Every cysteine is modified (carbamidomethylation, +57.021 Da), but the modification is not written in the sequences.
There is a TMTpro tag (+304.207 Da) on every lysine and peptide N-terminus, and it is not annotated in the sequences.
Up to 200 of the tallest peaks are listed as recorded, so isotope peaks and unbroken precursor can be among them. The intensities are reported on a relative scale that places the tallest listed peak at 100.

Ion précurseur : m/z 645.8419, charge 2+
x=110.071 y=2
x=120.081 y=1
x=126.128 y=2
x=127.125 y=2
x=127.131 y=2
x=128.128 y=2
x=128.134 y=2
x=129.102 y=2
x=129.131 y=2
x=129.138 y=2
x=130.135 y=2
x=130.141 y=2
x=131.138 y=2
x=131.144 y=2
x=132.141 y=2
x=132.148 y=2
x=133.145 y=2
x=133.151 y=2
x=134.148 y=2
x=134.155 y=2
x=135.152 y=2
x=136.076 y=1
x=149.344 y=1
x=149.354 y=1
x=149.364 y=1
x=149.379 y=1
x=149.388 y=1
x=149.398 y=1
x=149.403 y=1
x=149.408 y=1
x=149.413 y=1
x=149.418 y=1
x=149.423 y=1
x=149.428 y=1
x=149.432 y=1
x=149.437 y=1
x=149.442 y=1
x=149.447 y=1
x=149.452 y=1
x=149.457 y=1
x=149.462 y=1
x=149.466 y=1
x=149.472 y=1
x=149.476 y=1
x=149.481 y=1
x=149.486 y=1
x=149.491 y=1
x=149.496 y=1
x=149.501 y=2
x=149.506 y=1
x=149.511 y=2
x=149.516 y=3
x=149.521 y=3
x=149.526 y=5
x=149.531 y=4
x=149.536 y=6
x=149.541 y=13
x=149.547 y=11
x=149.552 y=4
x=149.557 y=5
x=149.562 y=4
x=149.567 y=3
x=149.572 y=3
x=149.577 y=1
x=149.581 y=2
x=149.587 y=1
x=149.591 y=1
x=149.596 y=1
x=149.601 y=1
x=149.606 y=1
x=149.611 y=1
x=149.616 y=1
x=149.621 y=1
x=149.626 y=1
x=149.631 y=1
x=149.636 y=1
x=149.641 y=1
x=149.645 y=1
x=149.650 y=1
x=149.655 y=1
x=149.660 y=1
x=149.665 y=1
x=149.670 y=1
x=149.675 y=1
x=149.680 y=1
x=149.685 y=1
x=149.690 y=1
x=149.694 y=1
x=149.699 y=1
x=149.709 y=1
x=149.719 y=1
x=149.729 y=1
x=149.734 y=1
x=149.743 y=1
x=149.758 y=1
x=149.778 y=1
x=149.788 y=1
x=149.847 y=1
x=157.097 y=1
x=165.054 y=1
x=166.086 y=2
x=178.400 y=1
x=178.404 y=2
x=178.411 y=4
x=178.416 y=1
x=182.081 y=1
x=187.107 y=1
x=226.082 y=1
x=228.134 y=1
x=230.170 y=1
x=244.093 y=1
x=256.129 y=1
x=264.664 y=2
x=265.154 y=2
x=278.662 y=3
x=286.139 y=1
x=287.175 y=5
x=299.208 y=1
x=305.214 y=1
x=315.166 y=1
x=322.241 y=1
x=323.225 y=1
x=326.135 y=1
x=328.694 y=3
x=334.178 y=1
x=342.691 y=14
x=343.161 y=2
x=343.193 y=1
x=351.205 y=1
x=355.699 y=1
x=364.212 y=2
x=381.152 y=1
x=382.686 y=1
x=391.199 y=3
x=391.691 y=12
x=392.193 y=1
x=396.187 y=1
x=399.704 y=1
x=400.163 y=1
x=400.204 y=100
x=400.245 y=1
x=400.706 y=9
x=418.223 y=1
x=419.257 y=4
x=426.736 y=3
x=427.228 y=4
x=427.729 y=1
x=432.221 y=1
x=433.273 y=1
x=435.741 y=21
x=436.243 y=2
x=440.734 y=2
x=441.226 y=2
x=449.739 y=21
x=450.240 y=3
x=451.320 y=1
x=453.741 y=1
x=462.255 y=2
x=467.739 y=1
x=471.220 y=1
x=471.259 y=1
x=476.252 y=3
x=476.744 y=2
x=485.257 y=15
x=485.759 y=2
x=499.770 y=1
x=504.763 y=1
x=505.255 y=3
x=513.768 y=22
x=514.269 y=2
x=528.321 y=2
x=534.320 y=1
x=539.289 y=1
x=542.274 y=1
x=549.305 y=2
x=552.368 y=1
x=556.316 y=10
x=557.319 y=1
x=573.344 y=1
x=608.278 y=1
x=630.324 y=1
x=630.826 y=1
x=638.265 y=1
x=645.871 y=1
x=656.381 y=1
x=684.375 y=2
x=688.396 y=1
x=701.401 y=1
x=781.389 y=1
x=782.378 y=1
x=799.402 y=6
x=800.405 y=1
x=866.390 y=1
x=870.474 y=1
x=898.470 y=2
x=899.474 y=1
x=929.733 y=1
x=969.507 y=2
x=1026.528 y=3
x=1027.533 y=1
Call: NHQDVAGVF, 99%
Mods: only the fixed ones
Chemical formula: C51[13C]7H88N14[15N]2O17
Calculated mass: 1289.6689 Da
Matched intensity: 59%
Bonds covered: 8 of 8
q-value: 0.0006
Taxon: Homo sapiens
Cleavage: one end was not made by the enzyme
Order not shown by the fragments: none
Identified fragments:
immonium H	110.071
immonium F	120.081
tag reporter	126.128
tag reporter	127.125
tag reporter	127.131
tag reporter	128.128
tag reporter	128.134
internal GV-CO	129.102
tag reporter	129.131
tag reporter	129.138
tag reporter	130.135
tag reporter	130.141
tag reporter	131.138
tag reporter	131.144
tag reporter	132.141
tag reporter	132.148
tag reporter	133.145
tag reporter	133.151
tag reporter	134.148
tag reporter	134.155
tag reporter	135.152
internal GV	157.097
y1	166.086
internal VAG	228.134
internal QD	244.093
y2	265.154
internal DVA	286.139
cleaved tag	305.214
internal QDV	343.161
internal HQD	381.152
b4-H2O++	391.199
b4-NH3++	391.691
b4-NH3++ isotope	392.193
b4++	400.204
b4++ isotope	400.706
b1	419.257
b5-H2O++	440.734
b5-NH3++	441.226
b5++	449.739
b5++ isotope	450.240
b6-H2O++	476.252
b6-NH3++	476.744
b6++	485.257
b6++ isotope	485.759
b7-H2O++	504.763
b7-NH3++	505.255
b7++	513.768
b7++ isotope	514.269
a2	528.321
b2-NH3	539.289
b2	556.316
b2 isotope	557.319
a3	656.381
b3	684.375
b4-H2O	781.389
b4-NH3	782.378
b4	799.402
b4 isotope	800.405
a5	870.474
b5	898.470
b5 isotope	899.474
b6	969.507
b7	1026.528
b7 isotope	1027.533

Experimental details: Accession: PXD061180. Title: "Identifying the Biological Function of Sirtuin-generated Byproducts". organism=Homo sapiens. Conditions of this sample: strain: HCT116; material: cell lysate; extract: soluble fraction after 48-58 °C heat gradient; multiplexed treatments: water control, O-acetyl-ADP-ribose, ADP-ribose, nicotinamide, NAD, AMP (1 mM each). Protease for the digest: trypsin. MS/MS on Orbitrap Fusion Lumos, fragmentation by HCD.